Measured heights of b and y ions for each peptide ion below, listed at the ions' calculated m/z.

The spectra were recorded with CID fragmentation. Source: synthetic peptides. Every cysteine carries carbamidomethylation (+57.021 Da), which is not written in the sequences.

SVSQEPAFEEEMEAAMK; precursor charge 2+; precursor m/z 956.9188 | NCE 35
349.190/30 y3, 402.198/20 b4, 420.228/30 y4, 531.241/180 b5, 549.270/30 y5, 680.311/30 y6,
691.802/70 y12++, 699.331/30 b7, 756.323/40 y13++, 809.353/120 y7, 820.353/60 y14++, 846.399/70 b8,
863.869/420 y15++, 913.403/40 y16++, 938.396/90 y8, 975.442/20 b9, 1067.438/140 y9, 1104.484/20 b10,
1214.507/110 y10, 1233.527/10 b11, 1285.544/40 y11, 1364.568/20 b12, 1382.597/999 y12, 1493.610/30 b13,
1511.639/120 y13, 1564.647/20 b14, 1635.684/10 b15

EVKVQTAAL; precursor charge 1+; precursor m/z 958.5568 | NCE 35
357.213/60 b3, 456.282/220 b4, 503.282/110 y5, 584.340/270 b5, 602.351/90 y6, 685.388/200 b6,
730.446/270 y7, 756.425/609 b7, 827.462/999 b8, 829.514/210 y8

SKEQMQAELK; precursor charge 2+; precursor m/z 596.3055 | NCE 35
216.134/180 b2, 260.197/230 y2, 345.177/140 b3, 389.239/70 y3, 460.277/180 y4, 466.711/20 b8++,
473.235/40 b4, 523.253/10 b9++, 552.790/100 y9++, 588.335/450 y5, 604.276/20 b5, 719.376/280 y6,
732.334/50 b6, 803.372/80 b7, 847.434/380 y7, 932.414/450 b8, 976.477/999 y8, 1045.498/210 b9

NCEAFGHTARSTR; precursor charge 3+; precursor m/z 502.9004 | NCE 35
175.119/20 y1, 260.154/10 y4++, 275.081/300 b2, 276.167/40 y2, 295.672/40 y5++, 346.196/30 y6++,
404.123/110 b3, 414.725/60 y7++, 443.236/290 y8++, 459.182/30 b8++, 475.161/90 b4, 494.701/180 b9++,
516.770/440 y9++, 552.289/490 y10++, 616.810/999 y11++, 622.229/50 b5, 666.791/10 b12++, 679.250/20 b6,
696.826/130 y12++

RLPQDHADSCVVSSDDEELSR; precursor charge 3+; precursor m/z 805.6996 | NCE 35
262.151/20 y2, 270.192/30 b2, 374.677/90 y6++, 375.235/40 y3, 409.717/50 b7++, 432.191/10 y7++,
467.230/170 b8++, 495.304/40 b4, 504.278/70 y4, 510.746/140 b9++, 519.223/50 y9++, 568.757/40 y10++,
590.762/270 b10++, 610.331/150 b5, 618.291/40 y11++, 633.320/110 y5, 640.296/619 b11++, 689.830/979 b12++,
698.306/30 y12++, 733.346/360 b13++, 741.822/50 y13++, 747.390/90 b6, 748.347/180 y6, 776.862/70 b14++,
818.427/40 b7, 834.854/120 y15++, 863.374/200 y7, 891.889/140 b16++, 903.384/90 y16++, 933.454/80 b8,
950.406/400 y8, 956.411/50 b17++, 960.897/30 y17++, 1020.486/120 b9, 1037.438/999 y9, 1073.453/80 y19++,
1077.474/100 b19++, 1120.990/30 b20++, 1129.995/10 y20++, 1136.507/679 y10, 1180.516/20 b10, 1235.575/110 y11,
1279.585/40 b11, 1378.653/10 b12, 1395.606/40 y12, 1482.638/50 y13, 1597.665/30 y14

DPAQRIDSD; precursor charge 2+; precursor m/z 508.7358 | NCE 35
213.087/214 b2, 221.077/457 y2, 284.124/414 b3, 336.104/185 y3, 341.188/185 b6++, 367.177/29 y6++,
398.701/243 b7++, 402.696/414 y7++, 412.183/314 b4, 442.217/771 b8++, 449.188/200 y4, 451.222/999 y8++,
568.284/342 b5, 605.289/757 y5, 681.368/842 b6, 733.348/771 y6, 796.395/757 b7, 804.385/571 y7,
883.427/114 b8

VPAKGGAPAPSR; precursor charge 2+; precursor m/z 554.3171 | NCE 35
197.128/30 b2, 255.655/30 b6++, 268.166/60 b3, 356.690/10 y8++, 359.204/50 y3, 396.261/170 b4,
420.738/290 y9++, 430.241/30 y4, 453.282/90 b5, 456.257/150 y10++, 467.261/30 b11++, 504.783/999 y11++,
510.303/80 b6, 527.294/420 y5, 581.341/160 b7, 598.331/50 y6, 655.352/200 y7, 712.374/919 y8,
749.430/60 b9, 840.469/90 y9, 911.506/180 y10, 933.515/30 b11

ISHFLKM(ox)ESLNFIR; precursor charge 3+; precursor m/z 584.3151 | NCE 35
288.203/37 y2, 338.182/148 b3, 435.271/185 y3, 437.236/111 b7++, 485.251/148 b4, 501.758/222 b8++,
513.258/296 y8++, 545.273/333 b9++, 549.314/555 y4, 577.305/333 y9++, 598.335/148 b5, 601.816/259 b10++,
633.847/407 y10++, 658.837/148 b11++, 662.398/296 y5, 707.382/999 y11++, 726.430/111 b6, 732.371/111 b12++,
749.430/296 y6, 775.911/518 y12++, 788.913/74 b13++, 819.427/333 y13++, 878.473/185 y7, 1025.508/37 y8

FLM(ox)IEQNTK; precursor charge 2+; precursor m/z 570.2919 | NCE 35
248.160/50 y2, 261.160/330 b2, 310.156/10 y5++, 362.203/160 y3, 408.195/569 b3, 440.216/869 y7++,
490.262/290 y4, 521.279/190 b4, 619.305/579 y5, 650.322/180 b5, 732.389/919 y6, 778.380/80 b6,
879.424/999 y7, 892.423/40 b7, 992.508/20 y8, 993.471/90 b8

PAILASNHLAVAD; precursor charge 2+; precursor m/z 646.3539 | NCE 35
205.082/40 y2, 282.181/70 b3, 304.150/70 y3, 375.187/10 y4, 395.265/60 b4, 402.722/20 b8++,
459.264/80 b9++, 466.302/190 b5, 488.271/50 y5, 494.782/519 b10++, 505.767/10 y10++, 544.317/999 b11++,
553.334/30 b6, 562.309/10 y11++, 579.835/639 b12++, 597.828/20 y12++, 625.330/40 y6, 739.373/20 y7,
804.436/40 b8, 826.405/110 y8, 897.442/130 y9, 917.520/60 b9, 988.557/529 b10, 1010.527/80 y10,
1087.626/160 b11, 1123.611/30 y11

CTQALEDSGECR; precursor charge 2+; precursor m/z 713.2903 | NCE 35
262.086/60 b2, 335.150/130 y2, 390.144/120 b3, 461.181/210 b4, 464.192/50 y3, 483.203/20 y8++,
521.214/210 y4, 574.265/300 b5, 582.751/80 y10++, 608.246/340 y5, 633.275/20 y11++, 703.308/150 b6,
723.273/460 y6, 818.335/140 b7, 852.315/999 y7, 905.367/70 b8, 962.388/30 b9, 965.399/559 y8,
1036.436/430 y9, 1091.431/80 b10, 1164.495/190 y10, 1251.462/30 b11

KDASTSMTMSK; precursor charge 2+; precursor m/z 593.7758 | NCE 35
234.145/70 y2, 244.129/70 b2, 315.166/40 b3, 365.185/50 y3, 393.180/20 y7++, 402.198/20 b4,
411.687/10 b8++, 436.696/20 y8++, 466.233/70 y4, 472.215/30 y9++, 477.207/20 b9++, 503.246/50 b5,
520.723/200 b10++, 529.728/400 y10++, 684.305/140 y6, 721.319/50 b7, 785.353/130 y7, 822.366/60 b8,
872.385/220 y8, 943.422/360 y9, 953.407/120 b9, 1040.439/170 b10, 1058.449/999 y10

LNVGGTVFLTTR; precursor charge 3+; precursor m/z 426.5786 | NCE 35
175.119/71 y1, 228.134/999 b2, 245.653/214 y4++, 276.167/107 y2, 319.187/892 y5++, 327.203/714 b3,
368.721/178 y6++, 377.214/749 y3, 384.224/178 b4, 419.245/107 y7++, 441.246/36 b5, 447.756/36 y8++,
476.267/214 y9++, 490.298/500 y4, 525.801/428 y10++, 542.293/428 b6, 582.822/107 y11++, 637.367/428 y5,
641.362/928 b7, 788.430/250 b8

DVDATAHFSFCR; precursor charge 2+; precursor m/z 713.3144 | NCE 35
215.103/30 b2, 330.130/120 b3, 335.150/60 y2, 401.167/60 b4, 427.192/150 y6++, 462.711/70 y7++,
482.218/110 y3, 502.214/60 b5, 513.235/160 y8++, 548.753/549 y9++, 569.250/509 y4, 573.251/80 b6,
606.267/559 y10++, 626.259/20 b11++, 655.801/440 y11++, 716.318/110 y5, 853.377/999 y6, 857.379/250 b8,
924.414/599 y7, 944.411/90 b9, 1025.462/360 y8, 1091.479/30 b10, 1096.499/80 y9, 1211.526/120 y10,
1251.510/50 b11